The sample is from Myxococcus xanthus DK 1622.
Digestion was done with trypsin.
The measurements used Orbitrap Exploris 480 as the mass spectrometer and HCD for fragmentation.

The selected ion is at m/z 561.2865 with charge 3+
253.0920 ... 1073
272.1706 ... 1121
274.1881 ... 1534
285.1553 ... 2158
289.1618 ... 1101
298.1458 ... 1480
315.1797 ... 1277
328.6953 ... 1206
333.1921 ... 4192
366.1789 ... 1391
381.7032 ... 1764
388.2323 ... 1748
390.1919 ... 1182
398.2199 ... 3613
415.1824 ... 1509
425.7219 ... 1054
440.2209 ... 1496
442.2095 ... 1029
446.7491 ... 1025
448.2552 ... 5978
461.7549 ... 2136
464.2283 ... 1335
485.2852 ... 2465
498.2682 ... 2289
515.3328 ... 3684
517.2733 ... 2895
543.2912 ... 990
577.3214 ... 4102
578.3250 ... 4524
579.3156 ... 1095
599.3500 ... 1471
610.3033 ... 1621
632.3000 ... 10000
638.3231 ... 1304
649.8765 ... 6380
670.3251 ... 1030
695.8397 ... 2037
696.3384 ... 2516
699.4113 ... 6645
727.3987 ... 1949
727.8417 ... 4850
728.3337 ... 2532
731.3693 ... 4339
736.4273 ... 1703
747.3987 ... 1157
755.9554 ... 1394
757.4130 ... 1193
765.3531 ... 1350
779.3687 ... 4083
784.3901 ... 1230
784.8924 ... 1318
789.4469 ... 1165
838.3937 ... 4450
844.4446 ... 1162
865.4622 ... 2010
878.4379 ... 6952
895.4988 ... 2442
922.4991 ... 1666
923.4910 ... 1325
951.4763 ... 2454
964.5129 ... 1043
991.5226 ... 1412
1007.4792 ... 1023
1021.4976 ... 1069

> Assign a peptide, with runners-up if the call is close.
LMLHDPMLVDEVNR
Probability: 99%

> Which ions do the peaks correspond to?
289.1618 y2; 366.1789 int. LHD; 388.2323 y3; 517.2733 y4; 610.3033 b5; 632.3000 y5; 731.3693 y6; 784.8924 y13^2; 838.3937 b7; 844.4446 y7; 923.4910 a8; 951.4763 b8

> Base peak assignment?
m/z 632.3000: y5, the last 5 residues (DEVNR), charge 1+.

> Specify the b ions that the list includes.
b5, b7 and b8.